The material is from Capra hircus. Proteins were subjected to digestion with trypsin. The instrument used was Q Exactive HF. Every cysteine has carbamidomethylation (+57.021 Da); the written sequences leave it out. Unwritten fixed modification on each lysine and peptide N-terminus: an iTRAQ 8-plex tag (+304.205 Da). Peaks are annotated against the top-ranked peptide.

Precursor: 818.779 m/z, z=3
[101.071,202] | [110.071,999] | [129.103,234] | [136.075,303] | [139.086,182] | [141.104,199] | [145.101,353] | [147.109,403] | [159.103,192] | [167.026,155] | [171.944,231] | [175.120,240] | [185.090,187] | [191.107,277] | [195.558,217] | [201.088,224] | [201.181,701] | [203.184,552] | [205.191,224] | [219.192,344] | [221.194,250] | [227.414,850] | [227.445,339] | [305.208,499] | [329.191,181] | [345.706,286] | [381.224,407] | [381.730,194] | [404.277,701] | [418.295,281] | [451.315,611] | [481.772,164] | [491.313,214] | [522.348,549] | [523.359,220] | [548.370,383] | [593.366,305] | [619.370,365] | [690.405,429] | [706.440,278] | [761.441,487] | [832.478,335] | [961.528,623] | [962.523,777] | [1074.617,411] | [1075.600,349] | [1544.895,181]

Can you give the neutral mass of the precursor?
2453.315 Da, found by subtracting 1.00728 from the m/z and multiplying the difference by 3.

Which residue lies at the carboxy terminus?
Lysine (K).

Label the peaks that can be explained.
- 451.315: y1+
- 522.348: y2+
- 404.277: b1+
- 491.313: b2+
- 619.370: b3+
- 690.405: b4+
- 761.441: b5+
- 832.478: b6+
- 961.528: b7+
- 1074.617: b8+
- 101.071: imm(Q)
- 110.071: imm(H)

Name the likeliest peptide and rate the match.
VSQAAAELLAFCETHAK (confidence 0.99)

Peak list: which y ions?
y1 and y2.

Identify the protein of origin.
Guanine nucleotide-binding protein subunit gamma (GNG8, A0A8C2XVV2), residues 209 to 225.

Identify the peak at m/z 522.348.
For m/z 522.348, the assignment is y2+: the last 2 residues (AK), charge 1+.